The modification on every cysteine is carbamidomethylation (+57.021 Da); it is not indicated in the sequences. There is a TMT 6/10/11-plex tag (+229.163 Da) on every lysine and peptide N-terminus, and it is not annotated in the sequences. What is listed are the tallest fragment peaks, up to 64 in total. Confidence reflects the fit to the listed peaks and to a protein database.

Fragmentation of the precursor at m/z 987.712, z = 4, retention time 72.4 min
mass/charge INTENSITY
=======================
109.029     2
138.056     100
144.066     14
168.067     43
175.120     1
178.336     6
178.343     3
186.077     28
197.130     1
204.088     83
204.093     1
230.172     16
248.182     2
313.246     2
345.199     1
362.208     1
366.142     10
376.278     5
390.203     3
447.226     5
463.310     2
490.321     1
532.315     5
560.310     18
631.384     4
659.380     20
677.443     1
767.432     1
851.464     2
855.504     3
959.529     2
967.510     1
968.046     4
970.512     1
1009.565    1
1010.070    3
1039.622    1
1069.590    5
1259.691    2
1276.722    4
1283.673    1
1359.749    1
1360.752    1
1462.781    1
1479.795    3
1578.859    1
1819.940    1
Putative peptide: CGLVPVLAENYNK carrying about 2013 Da of N-glycan of unsettled composition [90%]
Peaks accounted for: 138.06 (oxonium HexNAc fragment), 144.07 (oxonium HexNAc fragment), 168.07 (oxonium HexNAc-2H2O), 186.08 (oxonium HexNAc-H2O), 197.13 (int VP), 204.09 (oxonium HexNAc), 230.17 (tag ion), 362.21 (a1), 366.14 (oxonium HexHexNAc), 376.28 (y1), 390.20 (b1), 447.23 (b2), 490.32 (y2), 532.32 (a3), 560.31 (b3), 631.38 (a4), 659.38 (b4), 767.43 (y4), 855.50 (b6), 967.51 (y6), 968.05 (Y0++), 1039.62 (b8), 1069.59 (Y1++), 1259.69 (y9-NH3), 1276.72 (y9)

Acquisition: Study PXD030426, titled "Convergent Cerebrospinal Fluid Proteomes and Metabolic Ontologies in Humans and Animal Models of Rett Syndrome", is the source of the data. Species in the dataset: Homo sapiens and Rattus norvegicus. Digestion was done with trypsin. MS/MS on Orbitrap Fusion Lumos, fragmentation by HCD.